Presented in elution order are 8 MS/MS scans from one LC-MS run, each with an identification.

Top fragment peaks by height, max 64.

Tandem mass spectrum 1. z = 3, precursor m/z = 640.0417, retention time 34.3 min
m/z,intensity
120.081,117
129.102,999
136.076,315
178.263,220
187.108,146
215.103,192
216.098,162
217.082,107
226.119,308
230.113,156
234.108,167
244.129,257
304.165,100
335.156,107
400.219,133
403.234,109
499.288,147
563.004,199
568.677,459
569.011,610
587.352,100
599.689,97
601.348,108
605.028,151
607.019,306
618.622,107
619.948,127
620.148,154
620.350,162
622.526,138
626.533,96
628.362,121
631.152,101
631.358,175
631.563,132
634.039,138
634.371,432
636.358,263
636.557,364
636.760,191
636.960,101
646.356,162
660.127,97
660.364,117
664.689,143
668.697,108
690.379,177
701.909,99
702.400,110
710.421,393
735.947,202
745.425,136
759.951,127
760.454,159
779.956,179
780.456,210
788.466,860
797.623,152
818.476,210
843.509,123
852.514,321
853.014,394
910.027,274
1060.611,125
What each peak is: y2 +QS at 234.11 | y3 +T at 335.16 | y6 +NKL at 690.38 | y7 +K at 818.48 | y9 +NK at 1060.61 | y10²⁺ +L at 587.35 | y12²⁺ +FV at 710.42 | y13²⁺ +V at 759.95 | y14²⁺ +G at 788.47 | y15²⁺ +K at 852.51 | y15³⁺ at 568.68 | y16²⁺ +D at 910.03 | y16³⁺ at 607.02 | b2 +VD at 215.10 | b4 +KG at 400.22 | b5 +V at 499.29 | b6 +F at 646.36 | b7 +V at 745.43 | b13²⁺ at 735.95 | y2-H2O at 216.10 | y2-NH3 at 217.08 | y12-NH3²⁺ at 701.91 | y14-NH3²⁺ at 779.96 | y15-H2O²⁺ at 843.51 | a2 at 187.11 | parent-H2O³⁺ at 634.04 | parent-NH3³⁺ at 634.37 | internal TQ at 230.11 | internal DK at 244.13 | internal GVF at 304.17 | internal GVFV at 403.23 | imm F at 120.08 | y15³⁺ isotope at 569.01 | y13²⁺ isotope at 760.45 | y14-NH3²⁺ isotope at 780.46 | y15²⁺ isotope at 853.01
Suggested sequence: VDKGVFVLNKKNKLTQS
ID confidence: 0.99

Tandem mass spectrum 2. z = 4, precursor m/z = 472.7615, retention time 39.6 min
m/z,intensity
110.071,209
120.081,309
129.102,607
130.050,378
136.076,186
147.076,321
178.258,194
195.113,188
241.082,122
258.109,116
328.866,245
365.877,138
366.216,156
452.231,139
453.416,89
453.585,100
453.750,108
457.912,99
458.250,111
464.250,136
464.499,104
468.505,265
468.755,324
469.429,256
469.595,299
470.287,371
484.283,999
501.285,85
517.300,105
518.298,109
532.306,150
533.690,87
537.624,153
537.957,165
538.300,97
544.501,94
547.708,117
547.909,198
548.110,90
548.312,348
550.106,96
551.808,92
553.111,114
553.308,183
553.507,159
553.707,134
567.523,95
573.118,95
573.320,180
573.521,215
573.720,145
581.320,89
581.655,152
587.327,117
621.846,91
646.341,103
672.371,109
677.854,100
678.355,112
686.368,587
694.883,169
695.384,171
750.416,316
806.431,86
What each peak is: y1 +Q at 147.08 | y4 +KIE at 517.30 | y5 +E at 646.34 | b6²⁺ at 366.22 | b8²⁺ +VH at 484.28 | b9²⁺ +Q at 548.31 | b9³⁺ at 365.88 | b10²⁺ +F at 621.85 | b11²⁺ +E at 686.37 | b11³⁺ at 457.91 | b12²⁺ +K at 750.42 | b14³⁺ +IE at 581.32 | y1-NH3 at 130.05 | y2-H2O at 258.11 | y7-H2O²⁺ at 452.23 | b11-NH3²⁺ at 677.85 | parent-NH3⁴⁺ at 468.51 | internal FEKI at 518.30 | imm H at 110.07 | imm F at 120.08 | b11³⁺ isotope at 458.25 | parent-NH3⁴⁺ isotope at 468.76 | b14³⁺ isotope at 581.66 | b11-NH3²⁺ isotope at 678.36
Suggested sequence: TRGIFRVHQFEKIEQ
ID confidence: 0.99

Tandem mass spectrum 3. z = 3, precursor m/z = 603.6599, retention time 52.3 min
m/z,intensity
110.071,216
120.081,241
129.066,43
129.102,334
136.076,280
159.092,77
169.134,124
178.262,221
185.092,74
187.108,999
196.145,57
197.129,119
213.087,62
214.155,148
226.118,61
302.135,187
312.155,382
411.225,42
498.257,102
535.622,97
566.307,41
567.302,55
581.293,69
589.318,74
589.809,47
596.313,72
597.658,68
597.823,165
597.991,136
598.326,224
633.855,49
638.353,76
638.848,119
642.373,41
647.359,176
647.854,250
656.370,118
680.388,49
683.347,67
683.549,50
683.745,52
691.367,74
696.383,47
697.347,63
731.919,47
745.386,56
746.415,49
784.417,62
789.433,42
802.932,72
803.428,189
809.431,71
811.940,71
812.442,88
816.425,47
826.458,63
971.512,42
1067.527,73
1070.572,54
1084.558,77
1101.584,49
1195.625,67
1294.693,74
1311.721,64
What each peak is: y2 +PA at 187.11 | y3 +D at 302.14 | y5 +PV at 498.26 | y14²⁺ at 784.42 | b6 at 826.46 | b9 +GSN at 1084.56 | b11 +KV at 1311.72 | b11²⁺ at 656.37 | b14²⁺ +PVD at 811.94 | y8-H2O²⁺ at 411.23 | b4-NH3 at 567.30 | b5-NH3 at 680.39 | b6-NH3 at 809.43 | b9-NH3 at 1067.53 | b10-NH3 at 1195.63 | b10-H2O²⁺ at 597.82 | b11-NH3 at 1294.69 | b11-H2O²⁺ at 647.36 | b11-NH3²⁺ at 647.85 | b12-NH3²⁺ at 696.38 | b14-H2O²⁺ at 802.93 | b14-NH3²⁺ at 803.43 | a2 at 214.16 | parent-H2O³⁺ at 597.66 | parent-NH3³⁺ at 597.99 | internal VP-CO at 169.13 | internal DP-CO at 185.09 | internal VP at 197.13 | internal DP at 213.09 | internal PVD at 312.16 | imm W at 159.09 | parent-NH3³⁺ isotope at 598.33 | b14²⁺ isotope at 812.44
Suggested sequence: QIWRIEGSNKVPVDPA
ID confidence: 0.90

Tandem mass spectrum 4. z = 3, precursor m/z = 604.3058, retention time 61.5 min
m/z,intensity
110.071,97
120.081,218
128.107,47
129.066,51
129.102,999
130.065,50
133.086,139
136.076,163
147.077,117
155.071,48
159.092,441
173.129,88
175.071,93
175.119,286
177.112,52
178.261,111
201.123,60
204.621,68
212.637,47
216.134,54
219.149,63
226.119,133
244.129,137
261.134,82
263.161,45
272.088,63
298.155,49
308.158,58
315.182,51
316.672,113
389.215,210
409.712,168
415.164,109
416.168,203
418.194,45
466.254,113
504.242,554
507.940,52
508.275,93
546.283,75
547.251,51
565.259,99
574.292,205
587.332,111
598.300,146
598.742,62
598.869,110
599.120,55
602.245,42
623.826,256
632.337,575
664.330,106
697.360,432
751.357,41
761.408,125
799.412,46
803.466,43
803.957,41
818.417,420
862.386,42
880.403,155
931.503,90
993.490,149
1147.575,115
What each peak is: y1 +R at 175.12 | y3 +VD at 389.22 | y4 +D at 504.24 | y5 +K at 632.34 | y5²⁺ at 316.67 | y6 +W at 818.42 | y6²⁺ at 409.71 | y7 +L at 931.50 | y7²⁺ at 466.25 | y9 +SE at 1147.58 | y9²⁺ at 574.29 | y10²⁺ +V at 623.83 | y11²⁺ +F at 697.36 | y12²⁺ +K at 761.41 | y12³⁺ at 507.94 | y13³⁺ +D at 546.28 | b2 +SS at 175.07 | b4 +DK at 418.19 | b5 +F at 565.26 | b6 +V at 664.33 | b7 +S at 751.36 | b8 +E at 880.40 | b9 +L at 993.49 | y5-NH3²⁺ at 308.16 | b3-H2O at 272.09 | b5-H2O at 547.25 | a2 at 147.08 | parent-H2O³⁺ at 598.30 | internal DK-CO at 216.13 | internal DK at 244.13 | internal WK at 315.18 | imm F at 120.08 | imm W at 159.09 | y12³⁺ isotope at 508.28
Suggested sequence: SSDKFVSELWKDVDR
ID confidence: 0.99

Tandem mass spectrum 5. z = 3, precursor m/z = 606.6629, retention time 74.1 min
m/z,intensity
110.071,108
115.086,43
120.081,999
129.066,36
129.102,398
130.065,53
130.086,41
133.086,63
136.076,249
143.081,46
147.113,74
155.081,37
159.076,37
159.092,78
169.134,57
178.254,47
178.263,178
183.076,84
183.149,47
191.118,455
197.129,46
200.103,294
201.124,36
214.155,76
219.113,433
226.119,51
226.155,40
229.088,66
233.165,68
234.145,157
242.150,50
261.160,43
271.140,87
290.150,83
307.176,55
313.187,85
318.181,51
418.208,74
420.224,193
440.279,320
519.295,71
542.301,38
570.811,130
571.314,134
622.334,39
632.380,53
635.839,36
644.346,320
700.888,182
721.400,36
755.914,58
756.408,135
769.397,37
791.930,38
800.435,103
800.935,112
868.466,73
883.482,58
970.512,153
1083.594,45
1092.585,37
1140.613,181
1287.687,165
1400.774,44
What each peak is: y1 +K at 147.11 | y2 +S at 234.15 | y3 +W at 420.22 | y4 +V at 519.30 | y5 +L at 632.38 | y7 +NH at 883.48 | y8 +S at 970.51 | y9 +L at 1083.59 | y9²⁺ at 542.30 | y10 +G at 1140.61 | y10²⁺ at 570.81 | y11 +F at 1287.69 | y11²⁺ at 644.35 | y12 +I at 1400.77 | y12²⁺ at 700.89 | y14²⁺ +AQ at 800.44 | b2 +FA at 219.11 | b3 +A at 290.15 | b4 +Q at 418.21 | y1-H2O at 129.10 | y1-NH3 at 130.09 | y11-NH3²⁺ at 635.84 | y13-H2O²⁺ at 755.91 | y13-NH3²⁺ at 756.41 | a2 at 191.12 | internal AA-CO at 115.09 | internal AA at 143.08 | internal AQ at 200.10 | internal LS at 201.12 | internal QI-CO at 214.16 | internal IF-CO at 233.17 | internal QI at 242.15 | internal IF at 261.16 | internal AAQ at 271.14 | internal AQI at 313.19 | internal IFG at 318.18 | imm H at 110.07 | imm F at 120.08 | imm W at 159.09 | y10²⁺ isotope at 571.31 | y14²⁺ isotope at 800.94
Suggested sequence: FAAQIFGLSNHLVWSK
ID confidence: 0.99

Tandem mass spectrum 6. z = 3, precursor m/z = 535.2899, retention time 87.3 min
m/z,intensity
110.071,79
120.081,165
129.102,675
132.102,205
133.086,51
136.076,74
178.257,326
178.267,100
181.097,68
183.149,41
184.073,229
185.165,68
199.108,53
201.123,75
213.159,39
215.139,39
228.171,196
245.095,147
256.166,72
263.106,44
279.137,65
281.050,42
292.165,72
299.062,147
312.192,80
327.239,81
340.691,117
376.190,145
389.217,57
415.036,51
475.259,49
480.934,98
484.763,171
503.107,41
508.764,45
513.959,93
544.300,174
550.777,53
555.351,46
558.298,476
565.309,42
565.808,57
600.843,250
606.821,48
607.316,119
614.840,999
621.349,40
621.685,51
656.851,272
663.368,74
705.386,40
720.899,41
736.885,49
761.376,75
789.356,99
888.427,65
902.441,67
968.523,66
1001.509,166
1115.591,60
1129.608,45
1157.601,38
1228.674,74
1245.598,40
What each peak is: y1 +L at 132.10 | y2 +M(ox) at 279.14 | y3 +P at 376.19 | y7 at 902.44 | b2 +VK at 228.17 | b3 +V at 327.24 | b5 +LD at 555.35 | b8 +FEH at 968.52 | b8²⁺ at 484.76 | b9 +F at 1115.59 | b9²⁺ at 558.30 | b10 +L at 1228.67 | b10²⁺ at 614.84 | b11²⁺ +P at 663.37 | b12²⁺ +M(ox) at 736.89 | y2-CH4SO at 215.14 | y3-CH4SO at 312.19 | parent-CH4SO³⁺ at 513.96 | imm H at 110.07 | imm F at 120.08
Suggested sequence: VKVLDFEHFLPM(ox)L
ID confidence: 0.99

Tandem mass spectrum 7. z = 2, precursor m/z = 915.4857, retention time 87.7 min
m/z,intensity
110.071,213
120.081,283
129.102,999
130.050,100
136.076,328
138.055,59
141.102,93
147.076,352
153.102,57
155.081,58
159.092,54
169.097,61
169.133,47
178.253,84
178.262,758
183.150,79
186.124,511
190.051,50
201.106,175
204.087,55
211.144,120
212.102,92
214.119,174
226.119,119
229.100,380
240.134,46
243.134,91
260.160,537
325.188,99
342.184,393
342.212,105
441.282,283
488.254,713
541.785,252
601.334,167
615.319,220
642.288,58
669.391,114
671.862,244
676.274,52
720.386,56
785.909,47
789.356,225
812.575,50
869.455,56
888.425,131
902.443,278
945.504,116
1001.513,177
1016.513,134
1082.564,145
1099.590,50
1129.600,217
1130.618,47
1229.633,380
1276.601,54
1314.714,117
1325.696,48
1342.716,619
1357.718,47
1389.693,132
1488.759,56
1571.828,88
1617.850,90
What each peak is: y1 +Q at 147.08 | y2 +L at 260.16 | y4 +PM at 488.25 | y5 +L at 601.33 | y10 at 1276.60 | y11 +L at 1389.69 | y12 +V at 1488.76 | b2 +NV at 214.12 | b3 +K at 342.21 | b4 +V at 441.28 | b6 +LD at 669.39 | b8 +FE at 945.50 | b9 +H at 1082.56 | b9²⁺ at 541.79 | b10 +F at 1229.63 | b10²⁺ at 615.32 | b11 +L at 1342.72 | b11²⁺ at 671.86 | b12²⁺ +P at 720.39 | b13²⁺ +M at 785.91 | y1-NH3 at 130.05 | y2-NH3 at 243.13 | b3-NH3 at 325.19 | b11-NH3 at 1325.70 | a2 at 186.12 | a11 at 1314.71 | internal LP-CO at 183.15 | internal PM-CO at 201.11 | internal LP at 211.14 | internal PM at 229.10 | internal LPM at 342.18 | imm H at 110.07 | imm F at 120.08
Suggested sequence: NVKVLDFEHFLPMLQ
ID confidence: 0.99

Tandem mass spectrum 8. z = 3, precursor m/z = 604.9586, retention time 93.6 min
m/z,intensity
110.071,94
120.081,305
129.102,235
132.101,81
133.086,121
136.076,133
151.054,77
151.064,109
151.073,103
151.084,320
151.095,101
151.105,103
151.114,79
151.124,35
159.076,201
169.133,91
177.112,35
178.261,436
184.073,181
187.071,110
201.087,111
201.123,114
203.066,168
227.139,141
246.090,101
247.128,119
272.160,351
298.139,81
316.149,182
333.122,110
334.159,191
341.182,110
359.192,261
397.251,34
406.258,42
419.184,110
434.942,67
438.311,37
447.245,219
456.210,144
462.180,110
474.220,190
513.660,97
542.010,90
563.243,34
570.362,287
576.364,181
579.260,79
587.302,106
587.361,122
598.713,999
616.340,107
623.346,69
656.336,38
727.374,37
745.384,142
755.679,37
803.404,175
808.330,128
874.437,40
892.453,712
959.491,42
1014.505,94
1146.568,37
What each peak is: y6 at 616.34 | y7 +E at 745.38 | y8 +F at 892.45 | b2 +MN at 246.09 | b3 +S at 333.12 | b5 +FV at 579.26 | b7 +ND at 808.33 | y2-H2O at 201.09 | y7-H2O at 727.37 | y8-H2O at 874.44 | b4-H2O at 462.18 | imm F at 120.08
Suggested sequence: MNSFVNDIFERIAGEA
ID confidence: 0.90

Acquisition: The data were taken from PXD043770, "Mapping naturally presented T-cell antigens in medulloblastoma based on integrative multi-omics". Biological source: Homo sapiens. Experimental condition: material: brain tumor tissue; clinical group: medulloblastoma; extract: HLA class II immunoprecipitation (Tü39 and L243). Enzyme: none (no digestion step). Setup: Orbitrap Fusion Lumos, HCD.